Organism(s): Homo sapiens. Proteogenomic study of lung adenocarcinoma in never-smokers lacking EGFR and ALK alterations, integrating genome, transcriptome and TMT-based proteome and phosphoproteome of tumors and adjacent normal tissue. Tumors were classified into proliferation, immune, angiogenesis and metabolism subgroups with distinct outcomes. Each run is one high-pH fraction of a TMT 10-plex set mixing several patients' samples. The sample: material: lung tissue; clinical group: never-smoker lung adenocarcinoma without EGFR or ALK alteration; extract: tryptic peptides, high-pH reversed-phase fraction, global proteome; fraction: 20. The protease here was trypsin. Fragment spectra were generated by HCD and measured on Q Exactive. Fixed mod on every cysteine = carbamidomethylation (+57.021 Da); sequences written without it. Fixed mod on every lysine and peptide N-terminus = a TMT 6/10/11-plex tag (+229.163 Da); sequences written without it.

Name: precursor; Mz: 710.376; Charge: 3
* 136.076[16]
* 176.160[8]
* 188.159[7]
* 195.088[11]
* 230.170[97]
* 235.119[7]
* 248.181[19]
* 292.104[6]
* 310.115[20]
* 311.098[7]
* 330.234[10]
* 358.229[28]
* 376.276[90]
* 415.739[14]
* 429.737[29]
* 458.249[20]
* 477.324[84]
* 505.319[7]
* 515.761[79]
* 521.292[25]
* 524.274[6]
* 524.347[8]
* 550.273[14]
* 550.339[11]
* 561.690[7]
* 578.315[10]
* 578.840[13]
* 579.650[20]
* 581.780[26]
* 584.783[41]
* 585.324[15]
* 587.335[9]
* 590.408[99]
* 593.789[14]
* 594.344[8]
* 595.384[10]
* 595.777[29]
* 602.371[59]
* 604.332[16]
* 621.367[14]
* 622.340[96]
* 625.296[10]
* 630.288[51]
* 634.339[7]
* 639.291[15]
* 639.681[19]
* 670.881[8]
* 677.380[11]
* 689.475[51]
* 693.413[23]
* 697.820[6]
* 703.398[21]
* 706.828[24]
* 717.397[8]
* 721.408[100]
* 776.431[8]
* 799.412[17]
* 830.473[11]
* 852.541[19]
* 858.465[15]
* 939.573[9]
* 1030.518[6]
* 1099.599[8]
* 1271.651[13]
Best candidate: QYTVHGDCSYVLTK
Match confidence: secure
Modified residues: only the fixed ones
Calculated mass: 2128.1029 Da
Intensity explained: 70%
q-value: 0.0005
Source protein: Mucin-5AC (MUC5AC, P98088)
Neutral mass: 2128.106 Da
Residues whose order the peaks leave open: none
Fragment matches:
| m/z | ion |
|---|---|
| 136.076 | immonium Y |
| 195.088 | int HG |
| 230.170 | tag ion |
| 310.115 | int HGD |
| 330.234 | a1 |
| 358.229 | b1 |
| 376.276 | y1 |
| 429.737 | b5++ |
| 458.249 | b6++ |
| 477.324 | y2 |
| 515.761 | b7++ |
| 521.292 | b2 |
| 590.408 | y3 |
| 594.344 | a3 |
| 595.777 | b8++ |
| 604.332 | b3-H2O |
| 622.340 | b3 |
| 630.288 | b9-H2O++ |
| 639.291 | b9++ |
| 689.475 | y4 |
| 693.413 | a4 |
| 703.398 | b4-H2O |
| 721.408 | b4 |
| 830.473 | a5 |
| 852.541 | y5 |
| 858.465 | b5 |
| 939.573 | y6 |
| 1030.518 | b7 |
| 1099.599 | y7 |
| 1271.651 | y9 |